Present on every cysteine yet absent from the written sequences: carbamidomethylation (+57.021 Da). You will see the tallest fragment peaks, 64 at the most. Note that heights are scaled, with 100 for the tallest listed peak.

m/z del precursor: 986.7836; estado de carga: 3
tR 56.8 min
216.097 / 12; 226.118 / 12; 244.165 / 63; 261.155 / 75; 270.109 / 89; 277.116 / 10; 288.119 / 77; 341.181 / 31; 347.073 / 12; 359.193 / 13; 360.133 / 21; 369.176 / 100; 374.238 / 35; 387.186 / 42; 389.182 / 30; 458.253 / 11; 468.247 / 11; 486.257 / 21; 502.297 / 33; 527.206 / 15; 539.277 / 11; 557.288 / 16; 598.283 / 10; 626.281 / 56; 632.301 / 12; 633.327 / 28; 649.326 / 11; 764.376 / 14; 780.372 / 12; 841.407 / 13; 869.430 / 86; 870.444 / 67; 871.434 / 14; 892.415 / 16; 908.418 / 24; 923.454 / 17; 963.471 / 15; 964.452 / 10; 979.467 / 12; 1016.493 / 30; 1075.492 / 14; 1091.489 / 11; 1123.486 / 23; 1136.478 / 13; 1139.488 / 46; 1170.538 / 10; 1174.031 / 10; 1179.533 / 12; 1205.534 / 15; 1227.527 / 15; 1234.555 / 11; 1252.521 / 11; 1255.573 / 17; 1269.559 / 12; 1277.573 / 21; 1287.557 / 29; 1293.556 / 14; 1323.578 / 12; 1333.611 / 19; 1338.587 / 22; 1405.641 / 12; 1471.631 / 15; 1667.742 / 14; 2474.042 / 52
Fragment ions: y2 at 261.155, y3 at 374.238, y4 at 502.297, y5 at 649.326, y6 at 780.372, y7 at 908.418, y8 at 979.467, y9 at 1139.488, y11 at 1338.587, b3 at 288.119, b4 at 387.186, b5 at 486.257, b6 at 557.288, b13 at 1277.573, y5-NH3 at 632.301, y9-CH4SO at 1075.492, y19-H2O(2+) at 1091.489, b3-H2O at 270.109, b4-H2O at 369.176, b5-H2O at 468.247, b6-H2O at 539.277, a4 at 359.193, internal KDP at 341.181, internal AQC at 360.133, internal M(+15.99)QL at 389.182
Candidate peptides:
  GETVVAMASMGKDPVM(+15.99)AQCAQMM(+15.99)QLNK (toss-up, 45%)
  GETVVAMASMGKDPVM(+15.99)AQCAQM(+15.99)MQLNK (long shot, 35%)
  GETVVAMASM(+15.99)GKDPVMAQCAQMM(+15.99)QLNK (long shot, 5%)
  GETVVAM(+15.99)ASMGKDPVMAQCAQMM(+15.99)QLNK (long shot, 5%)
Too few site-determining ions to place the modification firmly.
Species: Sordaria macrospora
Measured neutral mass: 2957.329 Da

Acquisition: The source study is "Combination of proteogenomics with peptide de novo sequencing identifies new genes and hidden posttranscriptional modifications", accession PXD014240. Sample organism: Sordaria macrospora. The peptides result from digestion with trypsin.